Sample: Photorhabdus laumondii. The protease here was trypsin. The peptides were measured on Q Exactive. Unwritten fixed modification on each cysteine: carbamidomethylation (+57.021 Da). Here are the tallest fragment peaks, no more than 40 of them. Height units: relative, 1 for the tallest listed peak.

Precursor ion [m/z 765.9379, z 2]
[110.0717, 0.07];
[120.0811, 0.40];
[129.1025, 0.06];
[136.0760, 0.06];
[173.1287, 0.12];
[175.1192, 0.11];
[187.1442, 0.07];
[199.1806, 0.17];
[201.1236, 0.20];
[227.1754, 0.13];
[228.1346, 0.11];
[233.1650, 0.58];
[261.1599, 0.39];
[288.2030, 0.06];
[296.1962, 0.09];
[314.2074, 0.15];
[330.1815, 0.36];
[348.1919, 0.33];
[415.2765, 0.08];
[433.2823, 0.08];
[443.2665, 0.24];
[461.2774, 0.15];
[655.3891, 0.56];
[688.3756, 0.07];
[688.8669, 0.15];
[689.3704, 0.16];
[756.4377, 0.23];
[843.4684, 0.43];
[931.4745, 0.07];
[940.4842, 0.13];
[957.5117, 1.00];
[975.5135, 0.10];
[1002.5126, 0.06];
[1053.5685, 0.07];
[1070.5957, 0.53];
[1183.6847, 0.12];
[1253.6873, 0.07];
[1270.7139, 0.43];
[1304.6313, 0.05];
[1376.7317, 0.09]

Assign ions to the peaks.
175.1192 is y1 +R, 288.2030 is y2 +I, 655.3891 is y6, 756.4377 is y7 +T, 843.4684 is y8 +S, 957.5117 is y9 +N, 1070.5957 is y10 +L, 1183.6847 is y11 +L, 1270.7139 is y12 +S, 261.1599 is b2 +FI, 348.1919 is b3 +S, 461.2774 is b4 +L, 940.4842 is y9-NH3, 1053.5685 is y10-NH3, 1253.6873 is y12-NH3, 330.1815 is b3-H2O, 443.2665 is b4-H2O, 233.1650 is a2, 433.2823 is a4, 173.1287 is internal-IS-CO, 199.1806 is internal-LL-CO, 201.1236 is internal-IS, 227.1754 is internal-LL, 228.1346 is internal-LN, 296.1962 is internal-ISL-H2O, 314.2074 is internal-ISL, 120.0811 is immonium F

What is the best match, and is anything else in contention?
1. FISLLNSTPNGVIR (99%)

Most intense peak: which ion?
Peak m/z 957.5117 -> y9: the last 9 residues (NSTPNGVIR), charge 1+.

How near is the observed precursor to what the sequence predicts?
Referenced to the computed m/z of 765.9356, the error is +3.0 ppm.

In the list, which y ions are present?
y1, y2, y6, y7, y8, y9, y10, y11 and y12.